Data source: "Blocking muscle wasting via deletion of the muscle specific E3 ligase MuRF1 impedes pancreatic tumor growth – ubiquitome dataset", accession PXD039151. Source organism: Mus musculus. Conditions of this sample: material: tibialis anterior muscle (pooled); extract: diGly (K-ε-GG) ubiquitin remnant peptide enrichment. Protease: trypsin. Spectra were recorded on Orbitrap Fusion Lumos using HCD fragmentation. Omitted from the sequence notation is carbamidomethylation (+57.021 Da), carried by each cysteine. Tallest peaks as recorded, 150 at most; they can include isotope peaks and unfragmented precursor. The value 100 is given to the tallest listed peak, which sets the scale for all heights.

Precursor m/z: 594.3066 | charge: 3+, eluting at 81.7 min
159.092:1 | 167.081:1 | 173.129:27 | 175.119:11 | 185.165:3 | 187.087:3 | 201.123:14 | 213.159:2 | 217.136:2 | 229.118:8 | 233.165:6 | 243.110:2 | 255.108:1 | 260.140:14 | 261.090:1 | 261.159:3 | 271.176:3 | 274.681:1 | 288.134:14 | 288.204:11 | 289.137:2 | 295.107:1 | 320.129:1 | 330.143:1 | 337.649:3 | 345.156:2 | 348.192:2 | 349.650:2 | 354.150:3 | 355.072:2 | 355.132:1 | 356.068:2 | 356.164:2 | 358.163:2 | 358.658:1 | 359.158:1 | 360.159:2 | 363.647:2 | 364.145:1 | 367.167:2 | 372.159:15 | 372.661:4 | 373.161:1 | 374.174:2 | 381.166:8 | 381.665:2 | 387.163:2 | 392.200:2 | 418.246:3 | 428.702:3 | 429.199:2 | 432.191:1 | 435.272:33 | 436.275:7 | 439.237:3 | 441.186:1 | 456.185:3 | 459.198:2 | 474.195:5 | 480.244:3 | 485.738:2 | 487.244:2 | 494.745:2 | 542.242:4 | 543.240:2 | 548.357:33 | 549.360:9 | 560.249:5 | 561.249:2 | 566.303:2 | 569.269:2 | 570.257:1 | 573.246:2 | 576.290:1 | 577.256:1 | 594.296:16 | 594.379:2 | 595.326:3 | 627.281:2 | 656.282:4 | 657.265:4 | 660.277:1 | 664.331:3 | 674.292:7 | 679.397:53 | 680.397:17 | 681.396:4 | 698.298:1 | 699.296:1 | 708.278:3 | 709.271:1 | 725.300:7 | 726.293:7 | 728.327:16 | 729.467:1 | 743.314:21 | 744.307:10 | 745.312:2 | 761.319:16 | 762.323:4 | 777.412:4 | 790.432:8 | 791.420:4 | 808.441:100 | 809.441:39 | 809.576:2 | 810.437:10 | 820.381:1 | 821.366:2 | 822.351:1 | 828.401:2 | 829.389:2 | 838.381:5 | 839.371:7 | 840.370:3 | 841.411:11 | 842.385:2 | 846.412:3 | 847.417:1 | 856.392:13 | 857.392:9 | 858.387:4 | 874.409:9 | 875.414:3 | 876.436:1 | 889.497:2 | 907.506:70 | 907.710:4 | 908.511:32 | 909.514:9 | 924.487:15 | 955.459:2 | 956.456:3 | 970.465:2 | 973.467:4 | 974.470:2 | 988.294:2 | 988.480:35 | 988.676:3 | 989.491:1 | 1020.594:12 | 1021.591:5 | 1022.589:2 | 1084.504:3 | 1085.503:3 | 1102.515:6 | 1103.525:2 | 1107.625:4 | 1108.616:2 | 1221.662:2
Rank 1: TWGSQNSLVEMLFLR 0.99
Modifications: none
Formula: C80H125N21O23S
Calculated mass: 1779.8978 Da
Precursor mass error: +0.1 ppm
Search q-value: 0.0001
Source protein: Ryanodine receptor 1 (Ryr1, E9PZQ0)
Position in protein: 1277-1291
Organism: Mus musculus
Residues whose order the peaks leave open: T1-W2
Peak assignments: 808.441 y6; 907.506 y7; 679.397 y5; 809.441 y6 isotope; 435.272 y3; 548.357 y4; 908.511 y7 isotope; 173.129 int(SL-CO); 743.314 b7-H2O; 680.397 y5 isotope; 761.319 b7; 201.123 int(SL); 260.140 a2; 288.134 b2; 856.392 b8-H2O; 1020.594 y8; 288.204 y2; 175.119 y1; 810.437 y6 2nd isotope; 744.307 b7-NH3; 874.409 b8; 549.360 y4 isotope; 857.392 b8-H2O isotope; 909.514 y7 2nd isotope; 790.432 y6-H2O; 229.118 int(VE); 674.292 b6; 436.275 y3 isotope; 1102.515 b10; 233.165 int(LF-CO); 560.249 b5; 1021.591 y8 isotope; 542.242 b5-H2O; 1107.625 y9; 657.265 b6-NH3; 762.323 b7 isotope; 681.396 y5 2nd isotope; 858.387 b8-H2O 2nd isotope; 973.467 b9; 656.282 b6-H2O; 791.420 y6-NH3; 875.414 b8 isotope; 418.246 y3-NH3; 846.412 a8; 261.159 int(LF); 1085.503 b10-NH3; 1084.504 b10-H2O; 185.165 int(LV-CO); 956.456 b9-NH3; 271.176 y2-NH3; 745.312 b7-NH3 isotope; 374.174 int(EML); 955.459 b9-H2O; 213.159 int(LV); 543.240 b5-H2O isotope; 387.163 int(GSQN); 289.137 b2 isotope; 1221.662 y10; 459.198 int(WGSQ); 1022.589 y8 2nd isotope; 345.156 b3; 974.470 b9 isotope; 243.110 int(QN); 356.164 int(EML-H2O); 561.249 b5 isotope; 889.497 y7-H2O; 360.159 int(VEM); 392.200 int(MLF); 1103.525 b10 isotope; 274.681 y4++; 159.092 W immonium; 432.191 b4; 261.090 int(EM); 330.143 int(SQN); 847.417 a8 isotope